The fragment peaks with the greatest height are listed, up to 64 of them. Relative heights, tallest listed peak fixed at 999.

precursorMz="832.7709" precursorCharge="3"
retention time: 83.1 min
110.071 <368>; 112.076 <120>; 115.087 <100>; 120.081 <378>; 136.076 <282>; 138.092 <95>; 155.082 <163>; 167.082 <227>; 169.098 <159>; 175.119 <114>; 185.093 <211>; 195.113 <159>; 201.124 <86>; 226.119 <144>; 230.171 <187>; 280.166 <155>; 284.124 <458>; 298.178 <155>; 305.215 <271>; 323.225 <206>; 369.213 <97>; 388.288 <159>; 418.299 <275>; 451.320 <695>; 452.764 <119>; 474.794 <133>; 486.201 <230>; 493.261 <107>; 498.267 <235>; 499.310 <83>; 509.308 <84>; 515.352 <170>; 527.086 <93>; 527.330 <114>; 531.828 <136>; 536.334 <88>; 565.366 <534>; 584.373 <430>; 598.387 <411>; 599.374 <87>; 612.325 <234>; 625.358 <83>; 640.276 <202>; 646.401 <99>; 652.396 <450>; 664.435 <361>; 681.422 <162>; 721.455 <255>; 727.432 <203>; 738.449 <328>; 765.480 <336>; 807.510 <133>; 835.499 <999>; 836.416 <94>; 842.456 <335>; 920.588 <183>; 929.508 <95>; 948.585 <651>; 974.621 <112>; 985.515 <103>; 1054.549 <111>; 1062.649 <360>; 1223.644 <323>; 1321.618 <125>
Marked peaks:
* 451.320 = y1 +K[TMTpro]
* 598.387 = y2 +F
* 727.432 = y3 +E
* 842.456 = y4 +D
* 418.299 = b1 +[TMTpro]-L
* 565.366 = b2 +F
* 664.435 = b3 +V
* 721.455 = b4 +G
* 835.499 = b5 +N
* 948.585 = b6 +L
* 807.510 = a5
* 920.588 = a6
* 284.124 = PAD internal
* 120.081 = imm(F)
* 305.215 = cleaved tag
Matches:
1) [TMTpro]-LFVGNLPADIT[Phospho]EDEFK[TMTpro], near certain, 99%
Modifications: a TMTpro tag on the N-terminus, phosphorylation on T11 and a TMTpro tag on K16
Chemical formula: C99[13C]14H177N20[15N]4O36P
Theoretical neutral mass: 2495.2846 Da
Error: +2.5 ppm
Intensity explained: 42%
Bonds covered: 10 of 15
Protein match: Splicing factor, proline- and glutamine-rich (SFPQ, P23246)
Position in protein: 299-314
Protein's organism: Homo sapiens
Precursor neutral mass: 2495.291 Da
Order not fixed by the main ion series: P7-E12

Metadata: Origin (species): Homo sapiens. CSK lysis, reduction/alkylation, LysC/trypsin digestion, TMTpro 16plex labelling, pooling, high pH reversed-phase fractionation, Fe-NTA phosphopeptide enrichment; nanoLC on Aurora C18, 100 min gradient, Orbitrap Exploris 480 turboTMTpro, HCD. Recorded for this sample: strain: HEC-50B; material: cells; time: 12 days culture; extract: phosphopeptides (Fe-NTA enrichment); mixed conditions: wild type and MAPK14 knockout, 2D monolayer and 3D spheroid; fraction: 2. Protease: trypsin. Precursors were fragmented using HCD; instrument: Orbitrap Exploris 480.